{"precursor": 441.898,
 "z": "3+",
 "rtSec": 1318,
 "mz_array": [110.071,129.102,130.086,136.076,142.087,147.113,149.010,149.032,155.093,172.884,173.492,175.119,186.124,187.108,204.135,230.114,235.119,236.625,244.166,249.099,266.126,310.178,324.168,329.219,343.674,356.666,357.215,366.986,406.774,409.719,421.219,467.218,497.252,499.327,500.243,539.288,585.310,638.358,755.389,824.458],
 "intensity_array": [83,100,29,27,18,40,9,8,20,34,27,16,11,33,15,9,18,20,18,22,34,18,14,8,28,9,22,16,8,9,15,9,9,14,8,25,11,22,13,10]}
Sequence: HQPHK[+58.0055]VTQYK - medium, 75%; alternatively none of these - very low, 25%
Peak labels: y1 (147.113), y2 (310.178), y4 (539.288), y5 (638.358), y6 (824.458), b2 (266.126), b4 (500.243), b5^2 (343.674), y1-H2O (129.102), y1-NH3 (130.086), y3-NH3 (421.219), y9-NH3^2 (585.310), b2-NH3 (249.099), int TQ (230.114), int PH (235.119), int HK[+58.0055] (324.168), Imm-H (110.071), Imm-Y (136.076)

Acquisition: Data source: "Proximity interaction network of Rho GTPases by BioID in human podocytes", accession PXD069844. The sample under study is from Homo sapiens. Doxycycline-induced BirA-Rho GTPase, 50 uM biotin 16 h, RIPA lysis, streptavidin pulldown, gel stacking band, trypsin digestion, nanoLC 3 h gradient, Orbitrap Fusion HCD, Mascot search. Recorded for this sample: material: immortalized podocytes, streptavidin pulldown; treatment: BioID bait Cdc42; genotype: wild type. The peptides come from proteins digested with trypsin. Acquisition instrument: Orbitrap Fusion.